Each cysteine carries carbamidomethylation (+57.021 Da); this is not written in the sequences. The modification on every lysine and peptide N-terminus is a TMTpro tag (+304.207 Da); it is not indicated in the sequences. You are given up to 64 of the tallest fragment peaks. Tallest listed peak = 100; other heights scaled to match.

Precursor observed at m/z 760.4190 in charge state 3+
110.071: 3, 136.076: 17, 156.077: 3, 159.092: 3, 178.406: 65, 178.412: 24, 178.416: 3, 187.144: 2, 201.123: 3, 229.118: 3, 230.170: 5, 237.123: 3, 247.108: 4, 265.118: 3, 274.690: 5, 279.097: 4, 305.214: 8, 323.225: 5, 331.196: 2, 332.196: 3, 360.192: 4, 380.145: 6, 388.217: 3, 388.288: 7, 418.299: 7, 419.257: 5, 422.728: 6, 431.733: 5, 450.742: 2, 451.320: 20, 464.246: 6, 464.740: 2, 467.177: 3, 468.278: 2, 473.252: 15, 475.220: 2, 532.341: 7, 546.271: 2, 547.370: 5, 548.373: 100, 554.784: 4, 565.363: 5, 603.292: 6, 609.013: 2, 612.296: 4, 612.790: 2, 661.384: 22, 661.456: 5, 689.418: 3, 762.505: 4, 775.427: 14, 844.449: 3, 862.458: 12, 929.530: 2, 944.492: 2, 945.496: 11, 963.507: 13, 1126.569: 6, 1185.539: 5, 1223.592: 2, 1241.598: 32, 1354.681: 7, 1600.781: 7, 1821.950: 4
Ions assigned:
immonium Y: 136.076
DL-CO internal: 201.123
DL internal: 229.118
TY-CO internal: 237.123
TY-H2O internal: 247.108
TY internal: 265.118
y2^2+: 274.690
YD internal: 279.097
intact tag: 305.214
TYD internal: 380.145
b1: 419.257
y1: 451.320
STYD internal: 467.177
b2: 532.341
y2: 548.373
b3: 661.384
y3: 661.456
y4: 762.505
b4: 775.427
b5-H2O: 844.449
b5: 862.458
b6-H2O: 945.496
b6: 963.507
b7: 1126.569
b8-H2O: 1223.592
b8: 1241.598
b9: 1354.681
b11-H2O: 1600.781
Candidate peptides:
1) NLENSTYDLYTIPK: almost certain
Theoretical neutral mass: 2278.2342 Da; Share of listed intensity explained: 59%; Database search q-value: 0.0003; Species: Homo sapiens; Observed mass: 2278.235 Da

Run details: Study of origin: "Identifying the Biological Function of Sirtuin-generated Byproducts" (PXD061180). Source organism: Homo sapiens. Sample details: strain: HCT116; material: cell lysate; extract: soluble fraction after 48-58 °C heat gradient; multiplexed treatments: water control, O-acetyl-ADP-ribose, ADP-ribose, nicotinamide, NAD, AMP (1 mM each). Proteins were cut into peptides with trypsin. Fragmentation: HCD; instrument: Orbitrap Fusion Lumos.